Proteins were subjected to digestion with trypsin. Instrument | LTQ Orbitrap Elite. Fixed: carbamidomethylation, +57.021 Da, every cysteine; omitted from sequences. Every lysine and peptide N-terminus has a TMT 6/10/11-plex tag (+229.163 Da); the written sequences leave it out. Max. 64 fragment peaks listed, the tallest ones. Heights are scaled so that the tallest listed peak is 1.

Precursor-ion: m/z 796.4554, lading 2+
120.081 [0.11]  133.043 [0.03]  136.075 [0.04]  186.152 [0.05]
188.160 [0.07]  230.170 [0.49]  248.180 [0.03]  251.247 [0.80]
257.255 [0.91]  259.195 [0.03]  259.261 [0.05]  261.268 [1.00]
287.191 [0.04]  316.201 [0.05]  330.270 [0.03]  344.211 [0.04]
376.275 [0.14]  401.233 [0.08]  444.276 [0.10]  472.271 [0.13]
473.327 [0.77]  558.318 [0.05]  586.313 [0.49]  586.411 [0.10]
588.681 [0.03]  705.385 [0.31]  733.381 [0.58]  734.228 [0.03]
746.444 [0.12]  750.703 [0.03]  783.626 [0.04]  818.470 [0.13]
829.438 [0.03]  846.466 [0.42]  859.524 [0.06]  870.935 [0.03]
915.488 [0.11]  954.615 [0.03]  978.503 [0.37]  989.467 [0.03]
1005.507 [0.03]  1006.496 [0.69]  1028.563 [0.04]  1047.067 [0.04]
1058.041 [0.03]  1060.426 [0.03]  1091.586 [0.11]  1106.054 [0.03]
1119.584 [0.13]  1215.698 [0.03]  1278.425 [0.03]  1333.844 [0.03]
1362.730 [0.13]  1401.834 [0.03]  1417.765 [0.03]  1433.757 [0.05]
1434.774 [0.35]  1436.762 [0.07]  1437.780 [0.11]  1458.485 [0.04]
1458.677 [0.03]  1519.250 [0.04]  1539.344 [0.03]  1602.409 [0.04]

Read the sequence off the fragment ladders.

The precursor ion (m/z 796.4554, charge 2+) has a neutral mass of 1590.896 Da.

y series from the C-terminal end, starting value H2O + H+ (19.018):
y1 376.275: +357.257 = K(+229.16)
y2 473.327: +97.052 = P
y3 586.411: +113.084 = L/I
y4 746.444: +160.033 = C(+57.02)
y5 859.524: +113.080 = L/I
Beyond the last y ion, up to the whole peptide (MH+): 732.38 = an open gap

The b ladder begins at 1.007 (a proton) and is read from the N-terminus:
b1 287.191: +286.184 = G with the terminal +229.16
b2 344.211: +57.020 = G
b3 401.233: +57.022 = G
b4 472.271: +71.038 = A
b5 586.313: +114.042 = N
b6 733.381: +147.068 = F
b7 846.466: +113.085 = L/I
b8 1006.496: +160.030 = C(+57.02)
b9 1119.584: +113.088 = L/I
Gap from the last b ion to MH+ - H2O: 454.31 = possibly K(+229.16) + P

Match: GGGANFLCLPK, calculated mass 1590.896 Da. The ladders do not distinguish L from I.

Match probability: 99%
Ion assignments: 120.081 imm(F), 133.043 imm(C(cam)), 230.170 intact tag, 259.195 a1, 287.191 b1, 344.211 b2, 376.275 y1, 401.233 b3, 444.276 a4, 472.271 b4, 473.327 y2, 558.318 a5, 586.313 b5, 586.411 y3, 705.385 a6, 733.381 b6, 746.444 y4, 818.470 a7, 829.438 b7-NH3, 846.466 b7, 859.524 y5, 978.503 a8, 989.467 b8-NH3, 1006.496 b8, 1091.586 a9, 1119.584 b9